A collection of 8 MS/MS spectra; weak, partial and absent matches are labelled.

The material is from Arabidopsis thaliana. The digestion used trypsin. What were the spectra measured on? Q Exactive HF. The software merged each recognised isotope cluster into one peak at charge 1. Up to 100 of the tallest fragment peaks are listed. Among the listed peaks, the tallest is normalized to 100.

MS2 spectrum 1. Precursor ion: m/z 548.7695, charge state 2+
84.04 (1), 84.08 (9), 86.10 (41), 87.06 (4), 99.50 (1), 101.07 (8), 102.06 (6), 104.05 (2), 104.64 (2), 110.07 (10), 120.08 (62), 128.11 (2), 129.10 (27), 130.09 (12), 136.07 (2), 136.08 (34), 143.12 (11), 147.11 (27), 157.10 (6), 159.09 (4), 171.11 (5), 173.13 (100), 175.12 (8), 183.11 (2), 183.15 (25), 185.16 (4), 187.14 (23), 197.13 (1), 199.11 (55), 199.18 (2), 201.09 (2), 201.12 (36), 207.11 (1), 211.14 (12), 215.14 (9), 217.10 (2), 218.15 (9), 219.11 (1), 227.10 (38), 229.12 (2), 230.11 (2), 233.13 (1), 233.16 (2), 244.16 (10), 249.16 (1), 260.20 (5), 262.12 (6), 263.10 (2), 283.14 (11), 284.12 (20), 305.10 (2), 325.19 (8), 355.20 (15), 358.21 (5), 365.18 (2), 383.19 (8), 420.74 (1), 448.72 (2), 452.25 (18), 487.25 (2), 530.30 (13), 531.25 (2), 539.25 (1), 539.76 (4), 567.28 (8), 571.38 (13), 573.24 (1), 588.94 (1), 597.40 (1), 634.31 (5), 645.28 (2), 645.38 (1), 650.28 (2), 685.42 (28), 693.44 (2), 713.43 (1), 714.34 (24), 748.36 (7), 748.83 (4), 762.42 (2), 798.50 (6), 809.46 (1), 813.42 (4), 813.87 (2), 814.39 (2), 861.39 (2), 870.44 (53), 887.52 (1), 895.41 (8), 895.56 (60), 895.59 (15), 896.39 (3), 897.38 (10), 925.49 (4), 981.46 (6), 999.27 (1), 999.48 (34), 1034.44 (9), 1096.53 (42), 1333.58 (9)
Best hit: PEGVFDFSAK
How sure: very high
Explained intensity: 46%
Neutral mass: 1095.524 Da
Stretches of unproven order: F7-S8
Annotated peaks: 84.04 is imm(E-18), 84.08 is imm(K-17), 102.06 is imm(E), 120.08 is imm(F), 129.10 is y1-18, 130.09 is y1-17, 147.11 is y1, 199.11 is a2, 201.12 is y2-17, 218.15 is y2, 227.10 is b2, 284.12 is b3, 355.20 is a4, 365.18 is b4-18, 383.19 is b4, 452.25 is y4, 539.76 is prec-18^2, 567.28 is y5, 645.28 is b6, 714.34 is y6, 813.42 is y7, 861.39 is b8-18, 870.44 is y8, 981.46 is y9-18, 999.48 is y9, 1096.53 is prec

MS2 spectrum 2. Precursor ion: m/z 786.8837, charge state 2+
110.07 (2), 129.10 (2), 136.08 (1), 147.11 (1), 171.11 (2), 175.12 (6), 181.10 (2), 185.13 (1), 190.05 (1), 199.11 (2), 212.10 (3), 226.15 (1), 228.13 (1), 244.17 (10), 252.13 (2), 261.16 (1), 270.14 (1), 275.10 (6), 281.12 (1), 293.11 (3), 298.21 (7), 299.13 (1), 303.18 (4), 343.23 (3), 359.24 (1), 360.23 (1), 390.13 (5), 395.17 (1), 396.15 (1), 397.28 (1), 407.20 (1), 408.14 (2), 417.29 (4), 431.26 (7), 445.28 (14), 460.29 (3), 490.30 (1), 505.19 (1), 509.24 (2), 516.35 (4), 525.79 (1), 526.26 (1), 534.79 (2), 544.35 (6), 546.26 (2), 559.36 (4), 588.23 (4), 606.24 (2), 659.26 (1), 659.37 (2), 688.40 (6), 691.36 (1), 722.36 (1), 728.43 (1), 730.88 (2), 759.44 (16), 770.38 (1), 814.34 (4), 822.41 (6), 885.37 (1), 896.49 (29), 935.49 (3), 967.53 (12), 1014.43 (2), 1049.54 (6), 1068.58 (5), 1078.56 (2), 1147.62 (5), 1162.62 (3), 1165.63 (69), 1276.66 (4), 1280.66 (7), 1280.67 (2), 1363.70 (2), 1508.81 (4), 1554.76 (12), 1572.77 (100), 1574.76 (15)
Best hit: [Formyl]-YTDPTAHAEVTAIR
How sure: high
Explained intensity: 68%
From protein: Guanosine deaminase (GSDA, Q94BU8)
Organism: Arabidopsis thaliana
Neutral mass: 1571.753 Da
Stretches of unproven order: A12-I13
Annotated peaks: 110.07 is imm(H), 136.08 is imm(Y), 171.11 is internal PT-28, 175.12 is y1, 181.10 is internal PT-18, 185.13 is internal AI, 199.11 is internal PT, 252.13 is internal PTA-18, 270.14 is internal PTA, 275.10 is b2-18, 293.11 is b2, 359.24 is y3, 390.13 is b3-18, 407.20 is internal PTAH, 408.14 is b3, 460.29 is y4, 505.19 is b4, 525.79 is y10-18^2, 534.79 is y10^2, 559.36 is y5, 588.23 is b5-18, 606.24 is b5, 659.26 is b6-18, 688.40 is y6, 691.36 is y13^2, 759.44 is y7, 814.34 is b7, 885.37 is b8, 896.49 is y8, 967.53 is y9, 1014.43 is b9, 1068.58 is y10, 1147.62 is y11-18, 1165.63 is y11, 1280.66 is y12, 1363.70 is y13-18, 1572.77 is prec

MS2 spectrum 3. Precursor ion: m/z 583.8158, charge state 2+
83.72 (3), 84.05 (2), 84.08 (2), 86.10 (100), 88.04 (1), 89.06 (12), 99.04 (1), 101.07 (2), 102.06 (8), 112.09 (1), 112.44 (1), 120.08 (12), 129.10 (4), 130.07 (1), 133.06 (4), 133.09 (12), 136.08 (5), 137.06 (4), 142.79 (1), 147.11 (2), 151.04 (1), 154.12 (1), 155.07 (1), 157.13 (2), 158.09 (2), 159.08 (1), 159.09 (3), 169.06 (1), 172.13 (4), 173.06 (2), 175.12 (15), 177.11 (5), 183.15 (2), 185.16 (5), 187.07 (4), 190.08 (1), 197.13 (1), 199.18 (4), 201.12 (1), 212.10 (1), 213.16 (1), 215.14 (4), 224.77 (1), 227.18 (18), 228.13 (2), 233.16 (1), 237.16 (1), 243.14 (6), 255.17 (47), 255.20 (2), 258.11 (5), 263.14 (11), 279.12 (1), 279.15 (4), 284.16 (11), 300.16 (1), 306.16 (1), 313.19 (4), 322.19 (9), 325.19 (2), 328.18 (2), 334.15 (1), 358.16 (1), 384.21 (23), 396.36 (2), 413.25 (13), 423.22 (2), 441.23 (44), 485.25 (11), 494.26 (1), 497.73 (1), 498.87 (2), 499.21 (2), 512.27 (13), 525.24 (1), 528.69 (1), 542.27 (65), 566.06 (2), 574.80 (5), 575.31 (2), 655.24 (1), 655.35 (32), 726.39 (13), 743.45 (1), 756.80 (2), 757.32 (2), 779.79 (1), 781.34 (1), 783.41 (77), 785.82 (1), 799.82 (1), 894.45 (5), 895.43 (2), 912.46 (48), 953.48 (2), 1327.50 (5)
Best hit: [Formyl]-LIEGALGYFR
How sure: high
Explained intensity: 78%
Neutral mass: 1165.617 Da
Stretches of unproven order: L1-I2
Annotated peaks: 84.05 is imm(E-18), 86.10 is imm(L/I), 102.06 is imm(E), 112.09 is imm(R-17), 120.08 is imm(F), 136.08 is imm(Y), 158.09 is y1-17, 159.08 is internal EG-28, 169.06 is internal EG-18, 175.12 is y1, 187.07 is internal EG, 215.14 is internal IE-28, 227.18 is a2, 237.16 is b2-18, 243.14 is internal IE, 255.17 is b2, 258.11 is internal EGA, 300.16 is internal IEG, 322.19 is y2, 328.18 is y5^2, 384.21 is b3, 423.22 is b4-18, 441.23 is b4, 485.25 is y3, 494.26 is b5-18, 512.27 is b5, 525.24 is y4-17, 542.27 is y4, 574.80 is prec-18^2, 655.35 is y5, 726.39 is y6, 783.41 is y7, 894.45 is y8-18, 895.43 is y8-17, 912.46 is y8

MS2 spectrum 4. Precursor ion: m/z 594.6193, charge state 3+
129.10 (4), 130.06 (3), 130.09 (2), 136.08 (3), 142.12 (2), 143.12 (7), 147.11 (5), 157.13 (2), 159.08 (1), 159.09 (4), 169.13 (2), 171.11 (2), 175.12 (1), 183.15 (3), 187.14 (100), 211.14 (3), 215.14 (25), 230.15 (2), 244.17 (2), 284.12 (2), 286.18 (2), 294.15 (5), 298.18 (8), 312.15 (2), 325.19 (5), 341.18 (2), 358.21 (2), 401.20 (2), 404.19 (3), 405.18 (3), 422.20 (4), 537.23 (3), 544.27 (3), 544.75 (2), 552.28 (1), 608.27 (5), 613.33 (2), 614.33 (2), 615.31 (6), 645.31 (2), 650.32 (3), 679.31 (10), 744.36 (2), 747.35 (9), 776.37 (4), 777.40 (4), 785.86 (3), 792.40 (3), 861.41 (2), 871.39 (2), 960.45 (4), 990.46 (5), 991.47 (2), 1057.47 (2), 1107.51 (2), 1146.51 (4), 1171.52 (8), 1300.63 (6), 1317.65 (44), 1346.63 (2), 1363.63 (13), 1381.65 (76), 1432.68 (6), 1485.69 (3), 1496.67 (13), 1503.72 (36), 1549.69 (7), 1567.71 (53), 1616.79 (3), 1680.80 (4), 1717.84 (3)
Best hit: unidentified
Neutral mass: 1780.836 Da

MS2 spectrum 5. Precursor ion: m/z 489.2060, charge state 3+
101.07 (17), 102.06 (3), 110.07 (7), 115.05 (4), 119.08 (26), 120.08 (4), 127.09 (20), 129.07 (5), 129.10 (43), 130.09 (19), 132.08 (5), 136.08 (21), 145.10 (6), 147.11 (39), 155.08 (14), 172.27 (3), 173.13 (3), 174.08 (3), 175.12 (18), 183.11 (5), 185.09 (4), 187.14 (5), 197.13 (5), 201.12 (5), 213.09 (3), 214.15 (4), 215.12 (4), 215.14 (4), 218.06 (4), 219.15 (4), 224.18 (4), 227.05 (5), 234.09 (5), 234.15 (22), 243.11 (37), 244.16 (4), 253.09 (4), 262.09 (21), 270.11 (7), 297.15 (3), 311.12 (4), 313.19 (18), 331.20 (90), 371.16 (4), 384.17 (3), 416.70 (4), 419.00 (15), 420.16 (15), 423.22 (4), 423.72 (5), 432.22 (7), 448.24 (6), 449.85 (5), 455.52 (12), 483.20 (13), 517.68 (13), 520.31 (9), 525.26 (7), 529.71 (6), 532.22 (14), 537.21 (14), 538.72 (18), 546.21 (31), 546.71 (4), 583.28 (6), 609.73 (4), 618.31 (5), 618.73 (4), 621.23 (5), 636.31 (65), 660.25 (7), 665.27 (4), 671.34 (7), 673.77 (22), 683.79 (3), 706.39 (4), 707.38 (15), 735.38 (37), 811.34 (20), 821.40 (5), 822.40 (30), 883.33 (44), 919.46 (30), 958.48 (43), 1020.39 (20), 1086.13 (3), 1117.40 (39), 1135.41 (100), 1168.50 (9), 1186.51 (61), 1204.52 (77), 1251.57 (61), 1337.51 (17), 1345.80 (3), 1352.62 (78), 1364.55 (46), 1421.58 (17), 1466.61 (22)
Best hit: TC[Carbamidomethyl]LLQNDHDPSK with a calcium ion in place of two protons (+37.947 Da) (unlocalised)
How sure: high
Neutral mass: 1464.596 Da
Annotated peaks: 101.07 is imm(Q), 110.07 is imm(H), 129.10 is y1-18, 130.09 is y1-17, 147.11 is y1, 185.09 is internal PS, 215.12 is internal QN-28, 234.09 is a2, 234.15 is y2, 243.11 is internal QN, 253.09 is internal HD, 262.09 is b2, 313.19 is y3-18, 331.20 is y3, 455.52 is y11^3, 483.20 is prec-18^3, 537.21 is y9-18^2, 583.28 is y5, 660.25 is b11^2, 673.77 is y11-18^2, 883.33 is b7, 1020.39 is b8, 1117.40 is b9-18, 1135.41 is b9, 1186.51 is y10-18, 1204.52 is y10, 1364.55 is y11

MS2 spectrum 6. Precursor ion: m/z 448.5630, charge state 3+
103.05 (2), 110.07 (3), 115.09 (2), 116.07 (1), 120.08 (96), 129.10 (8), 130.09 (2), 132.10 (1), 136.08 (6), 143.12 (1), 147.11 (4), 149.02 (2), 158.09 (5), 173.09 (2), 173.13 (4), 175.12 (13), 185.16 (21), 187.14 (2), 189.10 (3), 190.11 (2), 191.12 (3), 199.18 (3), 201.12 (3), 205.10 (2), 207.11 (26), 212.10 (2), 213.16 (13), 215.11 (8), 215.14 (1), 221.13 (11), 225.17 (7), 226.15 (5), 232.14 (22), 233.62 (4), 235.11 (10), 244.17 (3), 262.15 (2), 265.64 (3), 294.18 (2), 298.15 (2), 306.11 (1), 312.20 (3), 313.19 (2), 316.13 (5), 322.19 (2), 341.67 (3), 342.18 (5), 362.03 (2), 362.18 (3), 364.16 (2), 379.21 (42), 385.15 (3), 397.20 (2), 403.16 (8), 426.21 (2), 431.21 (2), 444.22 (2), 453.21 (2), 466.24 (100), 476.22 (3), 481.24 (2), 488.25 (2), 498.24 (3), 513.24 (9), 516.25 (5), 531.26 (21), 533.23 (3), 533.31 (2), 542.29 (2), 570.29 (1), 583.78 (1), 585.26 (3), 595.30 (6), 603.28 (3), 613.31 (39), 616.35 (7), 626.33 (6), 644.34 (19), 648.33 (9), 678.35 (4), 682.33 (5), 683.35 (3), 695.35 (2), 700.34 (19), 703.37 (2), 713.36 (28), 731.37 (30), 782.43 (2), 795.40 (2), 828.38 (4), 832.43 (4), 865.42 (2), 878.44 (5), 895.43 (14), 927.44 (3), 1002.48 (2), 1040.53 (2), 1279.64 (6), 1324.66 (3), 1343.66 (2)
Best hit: KPW[Dioxidation]SLSFSFGR
How sure: high
Explained intensity: 73%
Neutral mass: 1342.667 Da
Stretches of unproven order: K1-P2
Annotated peaks: 120.08 is imm(F), 158.09 is y1-17, 173.13 is internal SL-28, 175.12 is y1, 190.11 is y3^2, 201.12 is internal SL, 205.10 is internal FG, 207.11 is internal SF-28, 215.11 is y2-17, 226.15 is b2, 232.14 is y2, 233.62 is y4^2, 235.11 is internal SF, 298.15 is y5-18^2, 306.11 is internal W[Dioxidation]S, 316.13 is internal PW[Dioxidation], 341.67 is y6-18^2, 362.18 is y3-17, 379.21 is y3, 385.15 is internal PW[Dioxidation]S-18, 403.16 is internal PW[Dioxidation]S, 426.21 is b3-18, 431.21 is b7-17^2, 444.22 is b3, 466.24 is y4, 513.24 is b4-18, 516.25 is internal PW[Dioxidation]SL, 531.26 is b4, 595.30 is y5-18, 603.28 is internal PW[Dioxidation]SLS, 613.31 is y5, 616.35 is a5, 626.33 is b5-18, 644.34 is b5, 682.33 is y6-18, 700.34 is y6, 703.37 is a6, 713.36 is b6-18, 731.37 is b6, 878.44 is b7

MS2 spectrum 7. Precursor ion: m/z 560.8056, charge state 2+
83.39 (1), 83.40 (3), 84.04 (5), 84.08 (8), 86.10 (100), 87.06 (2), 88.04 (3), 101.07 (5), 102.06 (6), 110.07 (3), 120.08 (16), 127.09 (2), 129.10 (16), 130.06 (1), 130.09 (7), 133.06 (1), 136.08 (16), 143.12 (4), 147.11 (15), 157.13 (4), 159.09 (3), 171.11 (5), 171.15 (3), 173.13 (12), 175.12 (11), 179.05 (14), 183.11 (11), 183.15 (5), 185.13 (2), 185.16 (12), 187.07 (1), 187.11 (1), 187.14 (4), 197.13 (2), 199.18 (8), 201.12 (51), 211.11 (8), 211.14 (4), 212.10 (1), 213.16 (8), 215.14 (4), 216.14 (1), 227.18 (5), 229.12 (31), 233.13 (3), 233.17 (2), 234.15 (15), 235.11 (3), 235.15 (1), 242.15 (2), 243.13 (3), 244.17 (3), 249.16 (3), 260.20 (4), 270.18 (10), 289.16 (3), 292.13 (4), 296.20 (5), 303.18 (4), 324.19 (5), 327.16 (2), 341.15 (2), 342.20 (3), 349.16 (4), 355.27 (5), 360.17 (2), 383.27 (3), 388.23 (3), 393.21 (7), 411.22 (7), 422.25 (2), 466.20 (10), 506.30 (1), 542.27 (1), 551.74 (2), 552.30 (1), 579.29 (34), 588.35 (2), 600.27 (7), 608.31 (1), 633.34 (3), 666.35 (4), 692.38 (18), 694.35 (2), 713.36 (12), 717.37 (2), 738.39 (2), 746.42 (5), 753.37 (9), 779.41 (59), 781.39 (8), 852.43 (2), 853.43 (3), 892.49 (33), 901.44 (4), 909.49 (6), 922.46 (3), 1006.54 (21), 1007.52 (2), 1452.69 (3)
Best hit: EVISILM[Dioxidation]QR
How sure: high
Explained intensity: 53%
Neutral mass: 1119.597 Da
Stretches of unproven order: E1-V2
Annotated peaks: 84.04 is imm(E-18), 86.10 is imm(L/I), 101.07 is imm(Q), 102.06 is a1, 175.12 is y1, 185.16 is internal VI-28, 199.18 is internal IL-28, 201.12 is a2, 211.11 is b2-18, 213.16 is internal VI, 227.18 is internal IL, 229.12 is b2, 303.18 is y2, 324.19 is b3-18, 342.20 is b3, 411.22 is b4-18, 466.20 is y3, 552.30 is prec-17^2, 579.29 is y4, 692.38 is y5, 779.41 is y6, 892.49 is y7

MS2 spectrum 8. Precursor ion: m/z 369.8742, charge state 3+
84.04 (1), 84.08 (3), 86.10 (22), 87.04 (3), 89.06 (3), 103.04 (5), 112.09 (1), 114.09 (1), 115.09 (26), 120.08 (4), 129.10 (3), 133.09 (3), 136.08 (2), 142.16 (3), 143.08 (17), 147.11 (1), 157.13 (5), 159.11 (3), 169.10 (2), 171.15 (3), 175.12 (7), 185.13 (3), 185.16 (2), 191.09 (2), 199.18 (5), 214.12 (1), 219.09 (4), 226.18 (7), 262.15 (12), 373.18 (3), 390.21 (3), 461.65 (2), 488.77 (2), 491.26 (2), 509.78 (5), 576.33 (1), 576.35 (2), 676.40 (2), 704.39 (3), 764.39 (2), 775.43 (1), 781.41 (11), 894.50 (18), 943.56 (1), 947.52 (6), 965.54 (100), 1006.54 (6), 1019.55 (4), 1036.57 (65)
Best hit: AAAIAAILESR and a sodium ion in place of a proton (+21.982 Da), position not fixed by the fragments
How sure: high
Neutral mass: 1106.601 Da
Annotated peaks: 86.10 is imm(L/I), 112.09 is imm(R-17), 115.09 is a2, 143.08 is b2, 157.13 is internal AI-28, 175.12 is y1, 185.13 is internal AI, 214.12 is b3, 262.15 is y2, 509.78 is y10-18^2, 764.39 is y7-17, 894.50 is y8, 947.52 is y9-18, 965.54 is y9, 1019.55 is y10-17, 1036.57 is y10